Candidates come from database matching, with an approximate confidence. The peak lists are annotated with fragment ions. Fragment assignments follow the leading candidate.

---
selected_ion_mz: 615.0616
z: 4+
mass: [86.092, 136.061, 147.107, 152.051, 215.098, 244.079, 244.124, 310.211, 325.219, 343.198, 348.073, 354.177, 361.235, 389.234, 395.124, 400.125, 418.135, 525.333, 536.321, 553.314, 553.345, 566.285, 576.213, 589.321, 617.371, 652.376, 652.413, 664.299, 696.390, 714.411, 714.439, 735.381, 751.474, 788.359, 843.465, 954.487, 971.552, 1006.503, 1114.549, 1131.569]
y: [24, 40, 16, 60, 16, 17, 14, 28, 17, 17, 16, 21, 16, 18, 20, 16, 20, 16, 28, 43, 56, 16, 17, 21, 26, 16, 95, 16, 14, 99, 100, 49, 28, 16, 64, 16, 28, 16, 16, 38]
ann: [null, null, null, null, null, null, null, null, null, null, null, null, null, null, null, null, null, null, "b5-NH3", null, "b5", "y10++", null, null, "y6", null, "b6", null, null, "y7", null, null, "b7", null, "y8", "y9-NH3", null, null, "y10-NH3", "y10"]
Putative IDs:
* DKPVIVVDGSGMQC[+57.0215]QEPANALTK [highly likely]
Molecular formula: C103H173N29O36S2
Calculated monoisotopic mass: 2456.2039 Da
Intensity explained: 40%
Bonds covered: 7 of 22
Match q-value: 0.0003
Protein match: Uncharacterized protein YibN (yibN, P0AG29)
Protein's organism: Escherichia coli
Precursor neutral mass: 2456.217 Da

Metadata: Source species: Escherichia coli. Sample details: extract: phosphopeptide enrichment. Digestion of the proteins employed trypsin. The peptides were measured on TripleTOF 5600.